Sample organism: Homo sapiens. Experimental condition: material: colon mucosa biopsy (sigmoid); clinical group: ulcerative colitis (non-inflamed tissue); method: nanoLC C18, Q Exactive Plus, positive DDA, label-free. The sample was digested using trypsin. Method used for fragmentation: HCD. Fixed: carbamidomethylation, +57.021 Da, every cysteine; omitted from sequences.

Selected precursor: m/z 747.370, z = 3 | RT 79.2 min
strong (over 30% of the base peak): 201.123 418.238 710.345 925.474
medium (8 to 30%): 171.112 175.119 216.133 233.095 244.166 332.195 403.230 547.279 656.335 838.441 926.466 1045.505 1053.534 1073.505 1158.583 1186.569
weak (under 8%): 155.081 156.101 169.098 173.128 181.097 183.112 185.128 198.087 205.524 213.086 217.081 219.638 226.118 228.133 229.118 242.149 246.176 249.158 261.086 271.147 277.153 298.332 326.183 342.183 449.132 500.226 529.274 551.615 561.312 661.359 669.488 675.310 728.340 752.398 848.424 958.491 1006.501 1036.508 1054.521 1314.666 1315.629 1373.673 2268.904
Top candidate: DINDNRPTFLQ[Deamidated]SKYEGSVR (confidence 98%)
Mods: deamidation on Q11
Elemental formula: C96H150N28O34
Protein match: Cadherin-17 (CDH17, Q12864)
Position in protein: 118-136
Organism: Homo sapiens
Precursor neutral mass: 2239.088 Da
Order taken from the database: D1-I2, N3-R6, P7-T8, G16-V18
Fragment assignments: 175.119 y1, 201.123 a2, 216.133 internal SK, 217.081 internal Q[Deamidated]S, 228.133 internal IN, 229.118 b2, 418.238 y4, 529.274 y5-H2O, 547.279 y5, 710.345 y6, 728.340 b6, 838.441 y7, 925.474 y8, 1006.501 y17++, 1036.508 y9-H2O, 1045.505 a9, 1054.521 y9, 1073.505 b9, 1158.583 a10, 1186.569 b10, 1314.666 y11, 1315.629 b11